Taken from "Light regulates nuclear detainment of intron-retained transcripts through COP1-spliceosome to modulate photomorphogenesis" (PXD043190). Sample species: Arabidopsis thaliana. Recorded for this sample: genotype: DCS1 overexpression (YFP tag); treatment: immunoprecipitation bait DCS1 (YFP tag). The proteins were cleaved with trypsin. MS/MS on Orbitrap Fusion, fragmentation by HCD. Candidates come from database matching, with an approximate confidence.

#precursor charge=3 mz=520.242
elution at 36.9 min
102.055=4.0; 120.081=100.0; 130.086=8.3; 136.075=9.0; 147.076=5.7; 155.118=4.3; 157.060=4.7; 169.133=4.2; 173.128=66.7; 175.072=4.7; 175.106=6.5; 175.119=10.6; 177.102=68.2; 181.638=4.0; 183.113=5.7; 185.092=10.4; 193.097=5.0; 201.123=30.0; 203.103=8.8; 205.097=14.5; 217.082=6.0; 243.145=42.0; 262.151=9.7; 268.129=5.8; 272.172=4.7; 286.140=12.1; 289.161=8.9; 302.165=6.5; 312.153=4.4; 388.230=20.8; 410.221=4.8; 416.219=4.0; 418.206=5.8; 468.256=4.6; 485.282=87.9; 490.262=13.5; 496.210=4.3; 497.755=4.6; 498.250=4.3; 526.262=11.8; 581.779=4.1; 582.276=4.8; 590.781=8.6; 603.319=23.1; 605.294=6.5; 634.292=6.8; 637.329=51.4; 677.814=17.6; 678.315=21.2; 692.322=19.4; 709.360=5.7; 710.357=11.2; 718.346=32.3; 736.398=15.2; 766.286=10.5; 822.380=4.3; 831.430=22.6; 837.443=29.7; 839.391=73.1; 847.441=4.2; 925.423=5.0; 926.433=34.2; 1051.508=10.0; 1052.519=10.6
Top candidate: GFSSEGYIDGKNER (confident)
Share of listed intensity explained: 38% | Observed mass: 1557.704 Da | Order not shown by the fragments: G1-F2, G10-K11, N12-E13
Identified fragments: 175.119 y1, 418.206 y3, 603.319 y5, 302.165 y5++, 718.346 y6, 831.430 y7, 416.219 y7++, 497.755 y8++, 1051.508 y9, 526.262 y9++, 590.781 y10++, 634.292 y11++, 677.814 y12++, 205.097 b2, 581.779 y10-H2O++, 582.276 y10-NH3++, 177.102 a2, 286.140 int(IDG), 102.055 immonium E, 120.081 immonium F, 136.075 immonium Y, 678.315 y12++ isotope, 1052.519 y9 isotope